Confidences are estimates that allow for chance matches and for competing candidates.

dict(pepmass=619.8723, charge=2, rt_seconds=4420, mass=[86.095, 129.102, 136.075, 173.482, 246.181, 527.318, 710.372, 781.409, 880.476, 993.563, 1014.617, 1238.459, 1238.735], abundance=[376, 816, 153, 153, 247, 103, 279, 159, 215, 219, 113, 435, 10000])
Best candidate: [Gln->pyro-Glu]-QILEKDAVIKV
Est. probability: 90%
Modified residues: cyclisation to pyroglutamate on the N-terminus
Chemical formula: C57H99N13O17
Mass error: +1.5 ppm
Matched intensity: 87%
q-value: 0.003
Source protein: Angiomotin-like protein 2 (AMOTL2, Q9Y2J4)
Position in protein: 635-645
Species: Homo sapiens
Residues the ladder does not order: Q1-I2, L3-D6, K10-V11
Marked peaks:
| m/z | ion |
|---|---|
| 86.095 | Imm-L/I |
| 246.181 | y2 |
| 710.372 | b6 |
| 781.409 | b7 |
| 880.476 | b8 |
| 993.563 | b9 |
| 1014.617 | y9 |
| 1238.735 | precursor |

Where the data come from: Organism of origin: Homo sapiens. Experimental condition: run type: fraction series; strain: SK-N-MC expressing HLA-A*02:01; material: cells; health: Ewing sarcoma; treatment: untreated; extract: HLA class I peptides (bb7.2 immunoprecipitation); fraction: 10. Protease digestion: not performed. Data were collected on Orbitrap Fusion.